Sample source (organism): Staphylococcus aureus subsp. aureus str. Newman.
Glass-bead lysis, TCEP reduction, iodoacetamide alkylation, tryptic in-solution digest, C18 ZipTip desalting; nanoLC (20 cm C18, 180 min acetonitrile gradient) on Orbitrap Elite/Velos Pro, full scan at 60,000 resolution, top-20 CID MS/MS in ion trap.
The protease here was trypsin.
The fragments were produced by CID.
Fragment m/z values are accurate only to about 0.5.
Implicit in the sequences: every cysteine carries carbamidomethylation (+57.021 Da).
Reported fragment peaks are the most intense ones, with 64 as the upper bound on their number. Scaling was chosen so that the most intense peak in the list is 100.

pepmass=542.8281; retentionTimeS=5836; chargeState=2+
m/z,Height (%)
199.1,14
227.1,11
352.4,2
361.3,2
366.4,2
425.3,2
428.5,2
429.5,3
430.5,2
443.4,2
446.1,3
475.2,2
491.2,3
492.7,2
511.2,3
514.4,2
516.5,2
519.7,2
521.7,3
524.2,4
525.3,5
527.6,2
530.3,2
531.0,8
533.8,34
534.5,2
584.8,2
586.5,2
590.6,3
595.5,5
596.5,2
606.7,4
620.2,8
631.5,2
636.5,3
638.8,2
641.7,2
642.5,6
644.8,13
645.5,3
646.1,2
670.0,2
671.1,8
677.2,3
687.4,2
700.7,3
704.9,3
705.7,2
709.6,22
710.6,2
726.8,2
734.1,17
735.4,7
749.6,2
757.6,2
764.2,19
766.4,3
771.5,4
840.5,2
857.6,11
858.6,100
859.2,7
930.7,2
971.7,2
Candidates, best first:
  LISEFNLLK(+8.01) - 99%
PTMs: a heavy SILAC label on K9 | Chemical formula: C45[13C]6H85N9[15N]2O14 | Theoretical neutral mass: 1083.6419 Da | Matched intensity: 44% | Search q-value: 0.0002 | Source protein: Uncharacterized protein (NWMN_0987, A0A0H3K843) | Location: 132-140 | Protein's organism: Staphylococcus aureus | Residues whose order the peaks leave open: N6-L8
Peak identities:
- 642.5: y5
- 771.5: y6
- 858.6: y7
- 227.1: b2
- 590.6: b5
- 930.7: b8
- 840.5: y7-H2O
- 199.1: a2
- 533.8: prec-H2O++